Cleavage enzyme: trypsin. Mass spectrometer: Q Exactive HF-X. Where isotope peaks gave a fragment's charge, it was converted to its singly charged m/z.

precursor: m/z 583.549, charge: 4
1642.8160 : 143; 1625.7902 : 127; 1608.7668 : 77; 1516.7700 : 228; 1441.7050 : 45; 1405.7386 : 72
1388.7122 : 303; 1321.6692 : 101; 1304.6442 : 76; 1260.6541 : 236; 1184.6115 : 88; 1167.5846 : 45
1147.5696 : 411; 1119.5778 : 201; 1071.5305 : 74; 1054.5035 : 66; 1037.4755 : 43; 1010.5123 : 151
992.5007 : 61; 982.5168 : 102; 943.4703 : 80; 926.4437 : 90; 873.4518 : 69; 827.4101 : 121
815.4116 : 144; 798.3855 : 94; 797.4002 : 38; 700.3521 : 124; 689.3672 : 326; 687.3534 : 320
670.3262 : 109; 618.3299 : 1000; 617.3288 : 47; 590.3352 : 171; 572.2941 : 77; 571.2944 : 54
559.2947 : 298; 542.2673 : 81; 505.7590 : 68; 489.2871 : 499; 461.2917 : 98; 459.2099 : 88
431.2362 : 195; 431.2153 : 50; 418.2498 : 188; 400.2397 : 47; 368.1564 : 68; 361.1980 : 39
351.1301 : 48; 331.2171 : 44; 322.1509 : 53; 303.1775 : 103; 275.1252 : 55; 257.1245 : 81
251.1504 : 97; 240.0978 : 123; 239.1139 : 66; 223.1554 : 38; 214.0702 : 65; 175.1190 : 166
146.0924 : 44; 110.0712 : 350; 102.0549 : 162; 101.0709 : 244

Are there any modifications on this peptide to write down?
Yes, report a TMT 6/10/11-plex tag on the N-terminus.

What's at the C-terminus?
R, that is, arginine.

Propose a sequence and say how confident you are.
#1 (+229.16)-TSAEAPSHHLQQQQQQQR (0.99)

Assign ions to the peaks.
175.12 is y1 | 303.18 is y2 | 431.24 is y3 | 559.29 is y4 | 687.35 is y5 | 815.41 is y6 | 943.47 is y7 | 1071.53 is y8 | 1184.61 is y9 | 1321.67 is y10 | 1642.82 is y13 | 331.22 is b1 | 418.25 is b2 | 489.29 is b3 | 618.33 is b4 | 689.37 is b5 | 873.45 is b7 | 1010.51 is b8 | 505.76 is b8++ | 1147.57 is b9 | 1260.65 is b10 | 1388.71 is b11 | 1516.77 is b12 | 542.27 is y4-NH3 | 670.33 is y5-NH3 | 798.39 is y6-NH3 | 926.44 is y7-NH3 | 1054.50 is y8-NH3 | 1167.58 is y9-NH3 | 1304.64 is y10-NH3 | 1441.71 is y11-NH3 | 1625.79 is y13-NH3 | 400.24 is b2-H2O | 992.50 is b8-H2O | 461.29 is a3 | 590.34 is a4 | 982.52 is a8 | 1119.58 is a9 | 223.16 is int HL-CO | 251.15 is int HL | 257.12 is int QQ | 275.13 is int HH | 322.15 is int PSH | 459.21 is int PSHH | 572.29 is int PSHHL | 700.35 is int PSHHLQ | 101.07 is imm. Q | 102.05 is imm. E | 110.07 is imm. H